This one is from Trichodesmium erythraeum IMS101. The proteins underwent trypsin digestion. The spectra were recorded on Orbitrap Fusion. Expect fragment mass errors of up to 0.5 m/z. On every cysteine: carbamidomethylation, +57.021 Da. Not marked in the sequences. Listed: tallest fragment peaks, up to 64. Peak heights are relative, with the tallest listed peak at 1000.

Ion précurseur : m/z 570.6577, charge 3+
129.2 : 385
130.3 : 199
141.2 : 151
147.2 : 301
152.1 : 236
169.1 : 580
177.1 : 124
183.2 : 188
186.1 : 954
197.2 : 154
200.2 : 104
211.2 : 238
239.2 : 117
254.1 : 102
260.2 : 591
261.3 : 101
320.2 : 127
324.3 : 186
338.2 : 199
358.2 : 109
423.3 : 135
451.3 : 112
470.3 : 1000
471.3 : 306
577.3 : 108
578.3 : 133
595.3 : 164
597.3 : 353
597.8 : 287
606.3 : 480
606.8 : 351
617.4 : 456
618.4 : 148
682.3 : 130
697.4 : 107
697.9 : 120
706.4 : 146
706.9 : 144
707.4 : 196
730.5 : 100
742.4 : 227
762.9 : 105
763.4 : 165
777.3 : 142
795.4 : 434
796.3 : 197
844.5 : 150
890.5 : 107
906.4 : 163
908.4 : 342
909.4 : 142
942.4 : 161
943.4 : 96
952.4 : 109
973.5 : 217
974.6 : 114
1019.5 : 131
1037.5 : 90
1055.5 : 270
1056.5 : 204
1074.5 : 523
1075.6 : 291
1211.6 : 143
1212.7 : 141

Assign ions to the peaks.
y1-H2O (129.2), y1 (147.2), b2-NH3 (169.1), b2 (186.1), y2 (260.2), a4 (358.2), y4 (470.3), y4 M+1 (471.3), y10-H2O++ (597.3), y10++ (606.3), y5 (617.4), y12++ (706.4), y6 (730.5), y13++ (762.9), y7 (844.5), y8 (973.5), y8 M+1 (974.6), y9 (1074.5), y10 (1211.6)

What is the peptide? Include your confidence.
GQISIHTENIFPIIK, 99%

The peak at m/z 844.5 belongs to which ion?
The peak at m/z 844.5 is assigned to y7, which represents the last 7 residues (NIFPIIK), charge 1+.

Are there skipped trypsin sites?
No site was missed.